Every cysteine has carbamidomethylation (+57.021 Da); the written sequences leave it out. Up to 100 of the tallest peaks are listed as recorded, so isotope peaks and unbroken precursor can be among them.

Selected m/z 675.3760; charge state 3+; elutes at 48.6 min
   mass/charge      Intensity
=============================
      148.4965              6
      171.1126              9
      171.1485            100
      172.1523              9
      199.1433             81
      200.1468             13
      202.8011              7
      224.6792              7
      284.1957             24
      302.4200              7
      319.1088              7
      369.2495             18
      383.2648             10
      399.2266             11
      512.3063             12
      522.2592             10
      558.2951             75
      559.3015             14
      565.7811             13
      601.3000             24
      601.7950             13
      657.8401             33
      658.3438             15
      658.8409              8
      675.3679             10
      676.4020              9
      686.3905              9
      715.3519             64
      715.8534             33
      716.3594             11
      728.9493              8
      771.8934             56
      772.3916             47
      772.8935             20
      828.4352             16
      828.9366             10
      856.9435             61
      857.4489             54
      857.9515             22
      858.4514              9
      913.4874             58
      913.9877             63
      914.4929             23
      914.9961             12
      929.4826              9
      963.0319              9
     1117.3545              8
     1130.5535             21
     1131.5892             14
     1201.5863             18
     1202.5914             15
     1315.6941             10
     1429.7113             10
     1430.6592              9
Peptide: VVLGLLDLASNNEKPGTQR - high, 99%
Precursor mass error: -0.0 ppm
Explained intensity: 89%
Bonds covered: 13 of 18
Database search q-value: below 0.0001
Species: Caenorhabditis elegans
Precursor neutral mass: 2023.106 Da
Order taken from the database: N12-E13, P15-R19
Peaks accounted for: 558.2951 y5, 686.3905 y6, 929.4826 y8, 522.2592 y9^2+, 1130.5535 y10, 565.7811 y10^2+, 1201.5863 y11, 601.3000 y11^2+, 657.8401 y12^2+, 1429.7113 y13, 715.3519 y13^2+, 771.8934 y14^2+, 828.4352 y15^2+, 856.9435 y16^2+, 913.4874 y17^2+, 963.0319 y18^2+, 199.1433 b2, 369.2495 b4, 171.1485 a2, 171.1126 internal-LG, 284.1957 internal-LGL, 383.2648 internal-VLGL, 172.1523 a2 M+1, 200.1468 b2 M+1, 559.3015 y5 M+1, 658.3438 y12^2+ M+1, 658.8409 y12^2+ M+2, 715.8534 y13^2+ M+1, 716.3594 y13^2+ M+2, 772.3916 y14^2+ M+1, 772.8935 y14^2+ M+2, 828.9366 y15^2+ M+1, 857.4489 y16^2+ M+1, 857.9515 y16^2+ M+2, 858.4514 y16^2+ M+3, 913.9877 y17^2+ M+1, 914.4929 y17^2+ M+2, 914.9961 y17^2+ M+3, 1202.5914 y11 M+1

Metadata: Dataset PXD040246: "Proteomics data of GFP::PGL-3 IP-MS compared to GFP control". Sample species: Caenorhabditis elegans. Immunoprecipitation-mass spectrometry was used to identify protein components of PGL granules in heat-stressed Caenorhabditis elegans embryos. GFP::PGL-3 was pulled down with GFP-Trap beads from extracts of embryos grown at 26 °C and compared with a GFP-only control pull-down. Sample details: material: embryos; treatment: heat stress (26 °C); extract: GFP-Trap immunoprecipitation. The peptides result from digestion with trypsin. Acquisition details: instrument Orbitrap Exploris 480, fragmentation HCD.